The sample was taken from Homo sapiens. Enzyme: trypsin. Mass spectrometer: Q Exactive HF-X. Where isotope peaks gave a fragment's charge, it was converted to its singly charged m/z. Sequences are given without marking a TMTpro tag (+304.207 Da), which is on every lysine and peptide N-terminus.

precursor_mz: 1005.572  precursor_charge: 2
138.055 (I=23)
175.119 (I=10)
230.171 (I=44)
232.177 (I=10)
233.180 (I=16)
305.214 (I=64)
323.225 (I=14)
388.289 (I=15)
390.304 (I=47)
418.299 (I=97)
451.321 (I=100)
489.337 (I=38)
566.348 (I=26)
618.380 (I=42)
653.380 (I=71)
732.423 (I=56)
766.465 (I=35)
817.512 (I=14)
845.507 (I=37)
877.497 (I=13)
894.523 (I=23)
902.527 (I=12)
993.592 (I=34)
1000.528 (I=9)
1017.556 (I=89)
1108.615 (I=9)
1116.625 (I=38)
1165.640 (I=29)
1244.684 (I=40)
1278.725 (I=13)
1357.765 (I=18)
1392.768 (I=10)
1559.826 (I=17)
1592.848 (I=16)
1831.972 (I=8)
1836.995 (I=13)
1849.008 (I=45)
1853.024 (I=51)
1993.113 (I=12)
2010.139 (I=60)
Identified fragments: 451.321 y1 +K, 566.348 y2 +D, 653.380 y3 +S, 766.465 y4 +I, 894.523 y5 +Q, 993.592 y6 +V, 1108.615 y7 +D, 1165.640 y8 +G, 1278.725 y9 +L, 1392.768 y10 +N, 1592.848 y12 +AE, 418.299 b1 +I, 489.337 b2 +A, 618.380 b3 +E, 732.423 b4 +N, 845.507 b5 +L, 902.527 b6 +G, 1017.556 b7 +D, 1116.625 b8 +V, 1244.684 b9 +Q, 1357.765 b10 +I, 1559.826 b12 +SD, 877.497 y5-NH3, 1000.528 b7-NH3, 390.304 a1, 817.512 a5, 2010.139 precursor, 305.214 tag ion
Putative IDs:
1. IAENLGDVQISDK (confidence 0.99)
Calculated mass: 2009.1290 Da | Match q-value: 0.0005 | Protein: Mitochondrial disaggregase (CLPB, Q9H078) | Position in protein: 521-533 | Measured neutral mass: 2009.129 Da